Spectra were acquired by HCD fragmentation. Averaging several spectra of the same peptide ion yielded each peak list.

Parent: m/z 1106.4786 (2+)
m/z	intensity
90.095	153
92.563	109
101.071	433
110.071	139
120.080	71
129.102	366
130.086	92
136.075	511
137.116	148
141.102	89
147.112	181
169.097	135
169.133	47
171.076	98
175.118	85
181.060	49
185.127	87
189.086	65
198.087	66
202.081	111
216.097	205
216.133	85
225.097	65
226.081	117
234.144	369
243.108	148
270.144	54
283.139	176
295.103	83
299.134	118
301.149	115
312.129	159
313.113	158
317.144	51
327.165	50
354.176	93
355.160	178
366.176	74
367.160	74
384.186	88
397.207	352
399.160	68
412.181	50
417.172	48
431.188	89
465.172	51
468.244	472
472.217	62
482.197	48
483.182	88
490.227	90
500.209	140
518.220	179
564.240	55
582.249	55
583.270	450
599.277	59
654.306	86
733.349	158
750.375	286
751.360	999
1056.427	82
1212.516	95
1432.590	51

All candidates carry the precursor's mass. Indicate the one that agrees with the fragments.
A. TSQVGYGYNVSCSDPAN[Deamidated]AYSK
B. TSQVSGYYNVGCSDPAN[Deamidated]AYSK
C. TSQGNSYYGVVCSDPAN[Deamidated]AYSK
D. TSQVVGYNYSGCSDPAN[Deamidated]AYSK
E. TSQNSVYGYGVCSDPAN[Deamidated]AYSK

Best fit: E
Series b and y, matched ions: 10 for A, 11 for B, 10 for C, 10 for D and 14 for E.

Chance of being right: 0.99
Fragment ions:
751.36 y7
136.08 immonium Y
468.24 y4
583.27 y5
101.07 immonium Q
234.14 y2
129.10 y1-H2O
397.21 y3
216.10 int SQ
147.11 y1
518.22 b5
355.16 int PAN[Deamidated]A
283.14 int NSV-H2O
733.35 y7-H2O
243.11 int QN
500.21 b5-H2O
169.10 int PA
299.13 b3-H2O
301.15 int NSV
202.08 int NS
171.08 b2-H2O
1212.52 y12
130.09 y1-NH3
490.23 a5
141.10 int PA-CO
431.19 b4
654.31 y6
216.13 y2-H2O
1056.43 y10
198.09 int SQ-H2O
189.09 b2
599.28 b6-H2O
317.14 b3
1432.59 y14
417.17 int SQNS